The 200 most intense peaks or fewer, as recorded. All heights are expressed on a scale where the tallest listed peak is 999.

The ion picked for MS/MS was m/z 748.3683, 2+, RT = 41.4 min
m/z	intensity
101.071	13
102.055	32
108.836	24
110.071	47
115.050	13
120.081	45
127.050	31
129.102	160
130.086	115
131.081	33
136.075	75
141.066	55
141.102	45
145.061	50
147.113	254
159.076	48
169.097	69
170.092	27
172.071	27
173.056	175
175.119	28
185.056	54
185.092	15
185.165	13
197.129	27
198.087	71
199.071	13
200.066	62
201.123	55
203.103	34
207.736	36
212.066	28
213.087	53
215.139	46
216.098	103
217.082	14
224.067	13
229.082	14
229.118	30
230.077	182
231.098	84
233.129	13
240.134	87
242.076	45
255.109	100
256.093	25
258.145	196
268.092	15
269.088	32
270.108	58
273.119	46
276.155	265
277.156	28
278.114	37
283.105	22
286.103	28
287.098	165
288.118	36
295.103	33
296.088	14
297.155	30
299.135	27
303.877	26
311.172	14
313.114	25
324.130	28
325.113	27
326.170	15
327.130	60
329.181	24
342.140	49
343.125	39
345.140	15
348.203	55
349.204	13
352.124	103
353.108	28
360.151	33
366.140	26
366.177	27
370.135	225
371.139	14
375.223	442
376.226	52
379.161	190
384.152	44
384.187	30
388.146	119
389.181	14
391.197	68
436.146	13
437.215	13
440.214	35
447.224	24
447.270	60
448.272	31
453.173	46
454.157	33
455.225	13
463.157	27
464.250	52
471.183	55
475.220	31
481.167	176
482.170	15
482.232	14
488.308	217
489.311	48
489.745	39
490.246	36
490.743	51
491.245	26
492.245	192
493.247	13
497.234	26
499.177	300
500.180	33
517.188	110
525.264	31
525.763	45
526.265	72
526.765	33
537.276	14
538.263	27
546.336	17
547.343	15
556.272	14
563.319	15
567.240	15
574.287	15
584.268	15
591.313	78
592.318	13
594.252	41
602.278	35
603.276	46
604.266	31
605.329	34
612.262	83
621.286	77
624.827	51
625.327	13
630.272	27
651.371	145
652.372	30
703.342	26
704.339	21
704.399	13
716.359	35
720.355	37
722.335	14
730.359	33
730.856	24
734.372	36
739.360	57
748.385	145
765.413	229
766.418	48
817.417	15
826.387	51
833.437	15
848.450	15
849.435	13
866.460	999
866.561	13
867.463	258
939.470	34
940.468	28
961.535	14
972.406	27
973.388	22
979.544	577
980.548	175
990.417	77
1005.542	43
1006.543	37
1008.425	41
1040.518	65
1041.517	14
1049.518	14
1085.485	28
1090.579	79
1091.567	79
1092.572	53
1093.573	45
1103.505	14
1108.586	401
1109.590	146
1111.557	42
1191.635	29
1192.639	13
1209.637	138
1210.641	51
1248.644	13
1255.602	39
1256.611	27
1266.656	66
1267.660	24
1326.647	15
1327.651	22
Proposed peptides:
- DGGGTEITNYIVEK (very high)
PTMs: none
Chemical formula: C64H102N16O25
Calculated monoisotopic mass: 1494.7202 Da
Intensity explained: 69%
Bonds covered: 12 of 13
Protein: Titin (TTN, Q8WZ42)
Location: 29694-29707
Organism: Homo sapiens
Observed mass: 1494.722 Da
Residues whose order the peaks leave open: D1-G2
Peak annotations: 147.113 = y1; 276.155 = y2; 375.223 = y3; 488.308 = y4; 651.371 = y5; 765.413 = y6; 866.460 = y7; 979.544 = y8; 1108.586 = y9; 1209.637 = y10; 1266.656 = y11; 173.056 = b2; 230.077 = b3; 287.098 = b4; 388.146 = b5; 517.188 = b6; 630.272 = b7; 1008.425 = b10; 129.102 = y1-18; 130.086 = y1-17; 258.145 = y2-18; 848.450 = y7-18; 849.435 = y7-17; 961.535 = y8-18; 1090.579 = y9-18; 1091.567 = y9-17; 1191.635 = y10-18; 1248.644 = y11-18; 624.827 = y11-18^2; 212.066 = b3-18; 269.088 = b4-18; 370.135 = b5-18; 499.177 = b6-18; 612.262 = b7-18; 990.417 = b10-18; 1103.505 = b11-18; 145.061 = a2; 360.151 = a5; 602.278 = a7; 739.360 = parent-18^2; 115.050 = GG internal; 131.081 = GT-28 internal; 141.066 = GT-18 internal; 159.076 = GT internal; 172.071 = GGG internal; 197.129 = IT-18 internal; 198.087 = TN-18 internal; 201.123 = VE-28 internal; 203.103 = TE-28 internal; 213.087 = TE-18 internal; 215.139 = IT internal; 216.098 = TN internal; 229.118 = VE internal; 231.098 = TE internal; 270.108 = GTE-18 internal; 273.119 = GGGT internal; 277.156 = YI internal; 278.114 = NY internal; 288.118 = GTE internal; 311.172 = ITN-18 internal; 329.181 = ITN internal; 345.140 = GGTE internal; 379.161 = TNY internal; 391.197 = NYI internal; 492.245 = ITNY internal; 102.055 = immonium E; 136.075 = immonium Y; 371.139 = b5-18 M+1; 376.226 = y3 M+1; 489.311 = y4 M+1; 493.247 = ITNY internal M+1; 500.180 = b6-18 M+1; 625.327 = y11-18^2 M+1; 652.372 = y5 M+1; 766.418 = y6 M+1; 867.463 = y7 M+1; 980.548 = y8 M+1; 1092.572 = y9-17 M+1; 1093.573 = y9-17 M+2; 1109.590 = y9 M+1; 1192.639 = y10-18 M+1; 1210.641 = y10 M+1; 1267.660 = y11 M+1

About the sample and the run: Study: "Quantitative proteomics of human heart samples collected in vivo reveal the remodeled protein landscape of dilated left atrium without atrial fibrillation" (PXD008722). Source species: Homo sapiens. Recorded for this sample: material: right atrium biopsy; clinical group: mitral valve regurgitation; fraction: 9. Protease: trypsin. Instrument: Q Exactive, HCD.